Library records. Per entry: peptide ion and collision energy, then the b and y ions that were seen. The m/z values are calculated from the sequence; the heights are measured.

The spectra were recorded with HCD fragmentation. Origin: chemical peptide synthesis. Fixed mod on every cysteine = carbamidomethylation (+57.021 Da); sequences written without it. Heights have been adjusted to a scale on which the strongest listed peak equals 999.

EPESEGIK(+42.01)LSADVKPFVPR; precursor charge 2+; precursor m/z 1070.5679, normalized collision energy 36
175.119 110 y1
227.103 140 b2
272.172 470 y2
371.240 130 y3
443.177 100 b4
518.309 30 y4
615.361 999 y5
629.241 30 b6
742.325 30 b7
743.456 230 y6
842.525 699 y7
912.431 30 b8
957.552 240 y8
1028.589 200 y9
1115.621 719 y10
1228.705 509 y11
1398.810 559 y12
1568.916 230 y14

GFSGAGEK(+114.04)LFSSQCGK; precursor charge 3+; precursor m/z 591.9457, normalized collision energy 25
147.113 30 y1
204.134 30 y2
205.097 200 b2
290.131 10 y5 2+
292.129 60 b3
333.647 40 y6 2+
364.165 70 y3
407.182 70 y7 2+
420.188 30 b5
424.698 10 b8 2+
463.724 20 y8 2+
481.241 20 b9 2+
492.223 40 y4
554.775 10 b10 2+
579.255 190 y5
584.793 80 y9 2+
598.291 10 b11 2+
606.252 20 b7
649.314 20 y10 2+
666.288 549 y6
677.825 200 y11 2+
713.343 120 y12 2+
741.854 270 y13 2+
785.370 999 y14 2+
813.356 390 y7
814.362 120 b15 2+
848.390 60 b8
926.440 110 y8
961.474 90 b9
1108.542 20 b10
1168.578 30 y9

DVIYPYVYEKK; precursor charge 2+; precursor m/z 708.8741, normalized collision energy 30
147.113 20 y1
215.103 589 b2
275.208 50 y2
328.187 509 b3
404.250 20 y3
463.753 240 y7 2+
491.250 30 b4
545.284 180 y8 2+
567.314 80 y4
601.826 40 y9 2+
666.382 60 y5
829.445 70 y6
926.498 999 y7
1089.562 470 y8
1202.646 130 y9

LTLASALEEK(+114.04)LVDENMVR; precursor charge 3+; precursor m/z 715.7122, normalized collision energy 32
175.119 300 y1
215.139 739 b2
405.228 100 y3
519.271 240 y4
648.313 310 y5
763.340 959 y6
794.904 220 y12 2+
830.422 120 y13 2+
862.409 999 y7
873.938 230 y14 2+
909.457 390 y15 2+
965.999 170 y16 2+
975.493 749 y8
1016.523 130 y17 2+
1170.636 110 b10
1217.631 260 y9
1346.673 200 y10
1475.716 160 y11

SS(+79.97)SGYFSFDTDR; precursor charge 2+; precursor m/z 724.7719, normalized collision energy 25
175.119 70 y1
255.038 50 b2
290.146 20 y2
391.194 90 y3
399.091 40 b4
506.221 200 y4
525.730 30 y8 2+
562.154 30 b5
597.757 10 y10 2+
653.289 330 y5
681.256 30 y11 2+
740.321 939 y6
887.389 999 y7
1050.453 160 y8
1107.474 190 y9
1194.506 80 y10

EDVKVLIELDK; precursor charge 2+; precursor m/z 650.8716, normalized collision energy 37
147.113 709 y1
245.077 989 b2
262.140 999 y2
344.145 160 b3
375.224 649 y3
472.240 110 b4
479.303 150 y8 2+
504.266 549 y4
528.837 40 y9 2+
571.309 300 b5
617.350 430 y5
684.393 190 b6
730.435 689 y6
797.477 60 b7
829.503 739 y7
926.519 50 b8
957.598 250 y8
1056.666 30 y9